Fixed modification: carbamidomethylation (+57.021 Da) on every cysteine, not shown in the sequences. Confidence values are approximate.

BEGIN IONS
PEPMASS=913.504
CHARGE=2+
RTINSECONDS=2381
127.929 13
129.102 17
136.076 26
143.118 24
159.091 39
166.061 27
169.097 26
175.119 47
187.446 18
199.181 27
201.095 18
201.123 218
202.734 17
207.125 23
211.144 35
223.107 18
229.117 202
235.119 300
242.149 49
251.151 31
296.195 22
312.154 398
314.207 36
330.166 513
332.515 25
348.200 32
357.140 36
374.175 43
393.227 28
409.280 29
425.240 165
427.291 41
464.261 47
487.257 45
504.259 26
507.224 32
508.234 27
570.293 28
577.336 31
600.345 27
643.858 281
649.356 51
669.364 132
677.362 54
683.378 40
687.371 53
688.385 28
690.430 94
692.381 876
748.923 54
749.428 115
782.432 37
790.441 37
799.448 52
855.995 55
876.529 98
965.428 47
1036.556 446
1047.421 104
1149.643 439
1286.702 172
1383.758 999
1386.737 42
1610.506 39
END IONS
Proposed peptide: DITLPHLCSVLLAFAR - 0.99
PTMs: only the fixed ones; Share of listed intensity explained: 81%; Backbone bonds with an ion: 12 of 15; Protein match: FAST kinase domain-containing protein 4 (TBRG4, Q969Z0); Location: 363-378; Protein's organism: Homo sapiens; Measured neutral mass: 1824.993 Da
Fragment matches: 175.119 = y1 | 201.123 = a2 | 207.125 = int(PH-CO) | 211.144 = int(LP) | 229.117 = b2 | 235.119 = int(PH) | 251.151 = int(HL) | 312.154 = b3-H2O | 330.166 = b3 | 348.200 = int(LPH) | 393.227 = y3 | 425.240 = b4-H2O | 464.261 = y4 | 508.234 = int(PHLC) | 643.858 = y11++ | 677.362 = b6 | 683.378 = y12-H2O++ | 690.430 = y6 | 692.381 = y12++ | 748.923 = y13++ | 790.441 = b7 | 799.448 = y14++ | 855.995 = y15++ | 876.529 = y8 | 1036.556 = y9 | 1149.643 = y10 | 1286.702 = y11 | 1383.758 = y12

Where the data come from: The biological source of the sample is Homo sapiens. The sample: run type: fraction series; strain: Hep3B; material: cells; health: hepatocellular carcinoma; method: Q Exactive, data-dependent LC-MS/MS; fraction: fraction 21. Fragment ions were generated by HCD.